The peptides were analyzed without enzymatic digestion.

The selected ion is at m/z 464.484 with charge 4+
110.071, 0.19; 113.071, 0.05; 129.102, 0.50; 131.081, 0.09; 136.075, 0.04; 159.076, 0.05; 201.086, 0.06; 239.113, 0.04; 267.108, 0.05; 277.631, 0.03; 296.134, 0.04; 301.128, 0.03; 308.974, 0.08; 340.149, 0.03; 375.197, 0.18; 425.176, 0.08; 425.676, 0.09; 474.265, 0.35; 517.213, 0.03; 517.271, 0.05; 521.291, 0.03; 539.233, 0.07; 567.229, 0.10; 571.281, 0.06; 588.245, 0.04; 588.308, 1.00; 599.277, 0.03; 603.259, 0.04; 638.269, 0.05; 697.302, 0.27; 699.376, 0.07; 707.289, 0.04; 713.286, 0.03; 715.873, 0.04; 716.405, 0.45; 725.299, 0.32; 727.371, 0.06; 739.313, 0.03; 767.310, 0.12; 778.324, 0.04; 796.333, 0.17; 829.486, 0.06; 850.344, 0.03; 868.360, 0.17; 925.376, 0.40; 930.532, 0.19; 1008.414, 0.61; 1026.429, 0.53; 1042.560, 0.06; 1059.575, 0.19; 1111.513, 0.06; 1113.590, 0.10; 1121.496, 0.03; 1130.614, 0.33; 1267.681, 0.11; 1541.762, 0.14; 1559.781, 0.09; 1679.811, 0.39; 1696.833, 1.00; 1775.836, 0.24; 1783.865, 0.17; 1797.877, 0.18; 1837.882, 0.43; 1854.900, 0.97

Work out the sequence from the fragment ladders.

The neutral mass calculated from the precursor m/z 464.484 and charge 4+ is 1853.907 Da.

Here is the y series, read from the C-terminus and starting from water plus a proton (19.018):
y ion 375.197: +356.179 = an open gap
y ion 474.265: +99.068 = V
y ion 588.308: +114.043 = N
y ion 716.405: +128.097 = K
y ion 829.486: +113.081 = L/I
y ion 930.532: +101.046 = T
y ion 1059.575: +129.043 = E
y ion 1130.614: +71.039 = A
y ion 1267.681: +137.067 = H
y ion 1559.781: +292.100 = a gap that could be E + Y
y ion 1696.833: +137.052 = H
y ion 1797.877: +101.044 = T
Between the last y ion and the whole peptide (MH+): 57.04 = G

Here is the b series, read from the N-terminus and starting from a proton (1.007):
b2 159.076: +158.069 = a gap that could be A + S, or G + T
b3 296.134: +137.058 = H
b4 425.176: +129.042 = E
b5 588.245: +163.069 = Y
b6 725.299: +137.054 = H
b7 796.333: +71.034 = A
b8 925.376: +129.043 = E
b9 1026.429: +101.053 = T

From these steps alone: GTHEYHAETLKNV<gap 356.179>. Each L may be isoleucine.

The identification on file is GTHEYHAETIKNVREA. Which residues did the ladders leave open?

356.179 Da is REA, whose residues add up to 356.181.
Peptide mass: 1853.902 Da (calculated).

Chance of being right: 99%
Fragment matches:
* 375.20 = y_3
* 474.27 = y_4
* 588.31 = y_5
* 716.41 = y_6
* 829.49 = y_7
* 930.53 = y_8
* 1059.58 = y_9
* 1130.61 = y_10
* 1267.68 = y_11
* 715.87 = y_12^2+
* 1559.78 = y_13
* 1696.83 = y_14
* 1797.88 = y_15
* 159.08 = b_2
* 296.13 = b_3
* 425.18 = b_4
* 588.25 = b_5
* 725.30 = b_6
* 796.33 = b_7
* 925.38 = b_8
* 1026.43 = b_9
* 201.09 = y_2-H2O
* 571.28 = y_5-NH3
* 699.38 = y_6-NH3
* 521.29 = y_9-H2O^2+
* 1113.59 = y_10-NH3
* 1541.76 = y_13-H2O
* 1679.81 = y_14-NH3
* 707.29 = b_6-H2O
* 778.32 = b_7-H2O
* 1008.41 = b_9-H2O
* 1121.50 = b_10-H2O
* 131.08 = a_2
* 697.30 = a_6
* 1854.90 = p
* 239.11 = int TH
* 267.11 = int HE
* 301.13 = int YH
* 567.23 = int HEYH
* 110.07 = immonium H
* 136.08 = immonium Y